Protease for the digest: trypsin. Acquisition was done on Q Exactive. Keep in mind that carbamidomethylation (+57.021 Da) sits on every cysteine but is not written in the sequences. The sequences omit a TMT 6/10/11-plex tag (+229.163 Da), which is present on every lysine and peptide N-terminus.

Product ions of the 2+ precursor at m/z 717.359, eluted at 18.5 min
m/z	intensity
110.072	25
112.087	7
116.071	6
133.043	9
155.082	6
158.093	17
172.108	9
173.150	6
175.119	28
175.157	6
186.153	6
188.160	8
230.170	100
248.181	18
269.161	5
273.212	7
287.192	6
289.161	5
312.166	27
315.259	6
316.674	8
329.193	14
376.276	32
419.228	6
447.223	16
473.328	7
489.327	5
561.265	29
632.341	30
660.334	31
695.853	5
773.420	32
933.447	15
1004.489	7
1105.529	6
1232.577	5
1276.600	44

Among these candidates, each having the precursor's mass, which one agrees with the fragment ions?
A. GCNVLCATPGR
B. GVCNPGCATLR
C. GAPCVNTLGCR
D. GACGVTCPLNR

A, sequence GCNVLCATPGR.

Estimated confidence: 99%
Marked peaks: 112.087 (R-NH3 immonium), 133.043 (C(cam) immonium), 158.093 (y1-NH3), 175.119 (y1), 230.170 (cleaved tag), 287.192 (b1), 312.166 (y3-NH3), 329.193 (y3), 419.228 (a2), 447.223 (b2), 561.265 (b3), 632.341 (a4), 660.334 (b4), 773.420 (b5), 933.447 (b6), 1004.489 (b7), 1105.529 (b8)